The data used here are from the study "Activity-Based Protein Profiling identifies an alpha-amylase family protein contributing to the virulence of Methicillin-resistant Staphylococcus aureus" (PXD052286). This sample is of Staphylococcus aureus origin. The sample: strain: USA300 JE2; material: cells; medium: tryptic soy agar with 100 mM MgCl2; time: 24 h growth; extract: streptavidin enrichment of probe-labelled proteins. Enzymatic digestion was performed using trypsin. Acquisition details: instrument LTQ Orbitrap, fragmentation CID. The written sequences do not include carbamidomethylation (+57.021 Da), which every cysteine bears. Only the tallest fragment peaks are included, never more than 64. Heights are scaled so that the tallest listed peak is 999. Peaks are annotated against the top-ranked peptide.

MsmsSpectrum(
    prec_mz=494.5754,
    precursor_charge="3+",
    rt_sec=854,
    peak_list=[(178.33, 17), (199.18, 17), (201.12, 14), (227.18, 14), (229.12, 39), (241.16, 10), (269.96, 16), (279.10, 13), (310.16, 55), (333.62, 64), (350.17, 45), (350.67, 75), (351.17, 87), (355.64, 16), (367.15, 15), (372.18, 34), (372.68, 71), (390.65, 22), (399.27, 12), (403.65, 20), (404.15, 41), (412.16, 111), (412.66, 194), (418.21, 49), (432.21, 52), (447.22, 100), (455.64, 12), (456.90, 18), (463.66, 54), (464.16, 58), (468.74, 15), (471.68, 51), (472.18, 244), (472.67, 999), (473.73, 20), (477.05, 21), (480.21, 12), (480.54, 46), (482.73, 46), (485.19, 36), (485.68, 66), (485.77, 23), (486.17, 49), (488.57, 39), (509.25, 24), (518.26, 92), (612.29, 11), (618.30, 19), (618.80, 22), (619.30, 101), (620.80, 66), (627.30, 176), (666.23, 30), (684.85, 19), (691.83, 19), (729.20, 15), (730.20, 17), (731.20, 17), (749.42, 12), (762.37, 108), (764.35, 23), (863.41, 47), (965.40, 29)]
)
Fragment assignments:
* 447.22 = y5
* 518.26 = y6 +A
* 619.30 = y7 +T
* 310.16 = y7++
* 627.30 = y12++
* 691.83 = y13++ +E
* 229.12 = b2 +VE
* 764.35 = b6
* 863.41 = b7 +V
* 432.21 = b7++
* 482.73 = b8++ +T
* 618.30 = y12-H2O++
* 473.73 = b8-H2O++
* 509.25 = b9-H2O++
* 201.12 = a2
* 488.57 = precursor-H2O+++
* 618.80 = y12-H2O++ 13C
ID: VEYKDEVTAGN(+0.98)GAK
Estimated probability: 0.80
Not ruled out: -